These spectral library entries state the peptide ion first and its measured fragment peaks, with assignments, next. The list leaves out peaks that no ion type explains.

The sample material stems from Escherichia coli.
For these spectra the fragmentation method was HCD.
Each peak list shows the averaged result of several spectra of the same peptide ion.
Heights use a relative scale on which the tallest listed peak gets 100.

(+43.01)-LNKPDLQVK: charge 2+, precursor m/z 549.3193
129.102 100 a1; 130.086 16 y1-NH3; 147.113 23 y1; 157.097 15 b1; 243.145 19 a2;
246.181 11 y2; 271.139 8 b2; 326.171 8 internal PDL; 356.229 7 y3-H2O; 414.252 10 y7^2+;
454.227 20 internal PDLQ; 471.274 8 y8^2+; 487.323 20 y4; 553.298 11 internal PDLQV; 602.353 5 y5;
681.392 6 y6-H2O; 699.403 92 y6; 827.501 10 y7; 941.537 6 y8
P(correct): 0.99

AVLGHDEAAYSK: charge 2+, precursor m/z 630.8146
110.072 33 immonium H; 129.102 97 y1-H2O; 130.086 32 y1-NH3; 136.076 48 immonium Y; 143.118 100 a2;
147.113 50 y1; 171.113 87 b2; 185.165 26 internal VL-CO; 195.089 14 internal GH; 213.160 24 internal VL;
216.134 19 y2-H2O; 234.145 71 y2; 284.197 10 b3; 308.171 9 internal LGH; 397.208 22 y3;
460.709 58 y8^2+; 468.248 9 y4; 489.220 54 y9^2+; 539.281 19 y5; 545.762 75 y10^2+;
593.302 10 b6; 595.301 11 y11^2+; 668.319 13 y6; 722.343 11 b7; 783.352 39 y7;
793.383 20 b8; 864.420 40 b9; 920.406 18 y8; 977.433 51 y9; 1090.516 31 y10
P(correct): 0.99